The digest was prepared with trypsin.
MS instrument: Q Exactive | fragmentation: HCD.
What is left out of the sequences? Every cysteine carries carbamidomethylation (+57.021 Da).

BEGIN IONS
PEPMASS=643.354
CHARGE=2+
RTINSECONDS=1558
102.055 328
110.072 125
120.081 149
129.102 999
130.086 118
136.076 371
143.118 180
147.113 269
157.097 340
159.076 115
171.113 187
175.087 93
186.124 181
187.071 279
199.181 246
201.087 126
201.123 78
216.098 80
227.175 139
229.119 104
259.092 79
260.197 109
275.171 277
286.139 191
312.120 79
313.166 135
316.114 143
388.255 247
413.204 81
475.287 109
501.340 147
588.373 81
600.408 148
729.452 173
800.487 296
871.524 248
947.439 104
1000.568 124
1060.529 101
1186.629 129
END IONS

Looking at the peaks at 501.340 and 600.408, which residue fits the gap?
Spacing 99.068 -> valine (V), residue mass 99.068.

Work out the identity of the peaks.
- E immonium, 102.055
- a_2, 129.102
- y_1-NH3, 130.086
- internal IG-CO, 143.118
- y_1, 147.113
- b_2, 157.097
- internal GE-CO, 159.076
- internal IG, 171.113
- internal GE, 187.071
- internal II-CO, 199.181
- internal EA, 201.087
- y_2-NH3, 201.123
- internal II, 227.175
- internal EV, 229.119
- internal EE, 259.092
- y_3, 275.171
- b_3, 286.139
- internal GEE, 316.114
- y_4, 388.255
- y_5, 501.340
- y_6, 600.408
- y_7, 729.452
- y_8, 800.487
- y_9, 871.524
- y_10, 1000.568
- y_12, 1186.629

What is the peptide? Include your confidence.
VGEEAAEVIIGAK
Match confidence: 0.99
Alternatives: none

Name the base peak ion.
The peak at m/z 129.102 belongs to a_2, i.e. the first 2 residues (VG), charge 1+, minus CO.